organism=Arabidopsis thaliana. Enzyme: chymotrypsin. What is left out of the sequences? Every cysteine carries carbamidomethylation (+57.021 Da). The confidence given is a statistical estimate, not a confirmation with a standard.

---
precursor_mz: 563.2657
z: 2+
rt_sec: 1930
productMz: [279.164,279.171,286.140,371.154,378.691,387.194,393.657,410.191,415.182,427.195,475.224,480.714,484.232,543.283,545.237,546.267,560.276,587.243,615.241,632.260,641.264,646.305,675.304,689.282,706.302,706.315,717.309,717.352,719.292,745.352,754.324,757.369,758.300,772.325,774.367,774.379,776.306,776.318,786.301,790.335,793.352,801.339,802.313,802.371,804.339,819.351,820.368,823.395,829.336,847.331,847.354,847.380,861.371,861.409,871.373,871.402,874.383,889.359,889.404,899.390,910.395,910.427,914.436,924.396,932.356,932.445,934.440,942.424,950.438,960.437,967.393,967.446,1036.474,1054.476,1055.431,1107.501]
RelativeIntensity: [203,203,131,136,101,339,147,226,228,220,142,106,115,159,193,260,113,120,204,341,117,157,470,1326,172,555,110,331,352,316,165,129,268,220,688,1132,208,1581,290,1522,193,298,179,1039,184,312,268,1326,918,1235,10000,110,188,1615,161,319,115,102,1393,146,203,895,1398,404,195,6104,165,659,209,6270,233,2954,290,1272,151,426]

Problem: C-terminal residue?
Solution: Phenylalanine, written F.

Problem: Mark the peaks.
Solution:
279.17: y2
286.14: int(DGI)
415.18: b9-18(2+)
475.22: y9-18(2+)
480.71: b10(2+)
484.23: y9(2+)
546.27: b6
675.30: b7
772.33: b8-18
790.34: b8
823.40: y7
829.34: b9-18
847.35: b9
910.43: y8
932.45: a10
942.42: b10-18
950.44: y9-17
960.44: b10
967.45: y9
1036.47: y10-18
1054.48: y10

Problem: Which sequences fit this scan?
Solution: ASGSSREDGIF, probability 0.99

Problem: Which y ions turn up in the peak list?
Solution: y2, y7, y8, y9 and y10.

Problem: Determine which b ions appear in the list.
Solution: b6, b7, b8, b9 and b10.